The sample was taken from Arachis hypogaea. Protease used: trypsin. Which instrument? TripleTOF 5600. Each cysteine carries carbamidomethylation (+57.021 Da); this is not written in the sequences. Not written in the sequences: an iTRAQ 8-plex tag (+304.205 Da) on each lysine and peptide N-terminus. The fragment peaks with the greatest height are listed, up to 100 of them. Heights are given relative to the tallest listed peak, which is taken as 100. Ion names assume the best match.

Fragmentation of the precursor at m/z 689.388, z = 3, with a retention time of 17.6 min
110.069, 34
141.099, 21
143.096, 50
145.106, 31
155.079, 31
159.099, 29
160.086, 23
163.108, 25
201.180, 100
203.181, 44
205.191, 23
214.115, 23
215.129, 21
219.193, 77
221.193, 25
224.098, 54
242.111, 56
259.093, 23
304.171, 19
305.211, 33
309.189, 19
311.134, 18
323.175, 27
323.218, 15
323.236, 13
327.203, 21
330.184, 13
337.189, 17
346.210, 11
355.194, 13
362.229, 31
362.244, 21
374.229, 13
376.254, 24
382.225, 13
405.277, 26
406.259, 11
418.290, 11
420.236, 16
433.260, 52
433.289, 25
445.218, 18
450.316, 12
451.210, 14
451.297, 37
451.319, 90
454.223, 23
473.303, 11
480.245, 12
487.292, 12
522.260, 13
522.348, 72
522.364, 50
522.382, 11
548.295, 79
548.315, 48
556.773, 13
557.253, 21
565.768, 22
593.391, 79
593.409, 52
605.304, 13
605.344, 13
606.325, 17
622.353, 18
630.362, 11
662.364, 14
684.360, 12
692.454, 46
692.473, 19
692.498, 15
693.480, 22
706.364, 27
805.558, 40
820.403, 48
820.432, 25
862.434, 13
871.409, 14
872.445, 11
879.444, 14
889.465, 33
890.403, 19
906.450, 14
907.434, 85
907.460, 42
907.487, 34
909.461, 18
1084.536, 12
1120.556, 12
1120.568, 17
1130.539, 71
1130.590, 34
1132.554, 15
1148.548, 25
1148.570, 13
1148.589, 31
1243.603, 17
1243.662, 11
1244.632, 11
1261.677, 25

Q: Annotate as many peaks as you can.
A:
- 451.319: y1 +K
- 522.348: y2 +A
- 593.391: y3 +A
- 692.454: y4 +V
- 805.558: y5 +I
- 362.229: b1 +G
- 433.260: b2 +A
- 548.295: b3 +N[+0.9840]
- 706.364: b5 +GT
- 820.403: b6 +N
- 907.434: b7 +S
- 1148.548: b10 +PGS
- 451.297: y6-NH3²⁺
- 890.403: b7-NH3
- 1130.539: b10-H2O
- 1243.603: b11-H2O
- 405.277: a2
- 879.444: a7
- 242.111: int SPG
- 355.194: int PGSI
- 305.211: tag ion

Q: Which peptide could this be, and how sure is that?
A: GAN[+0.9840]GTNSPGSIIVAAK, probability 99%

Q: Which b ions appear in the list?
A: b1, b2, b3, b5, b6, b7 and b10.

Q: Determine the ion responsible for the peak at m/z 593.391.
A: That peak, m/z 593.391, is y3: the last 3 residues (AAK), charge 1+.

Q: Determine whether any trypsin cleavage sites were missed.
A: None present.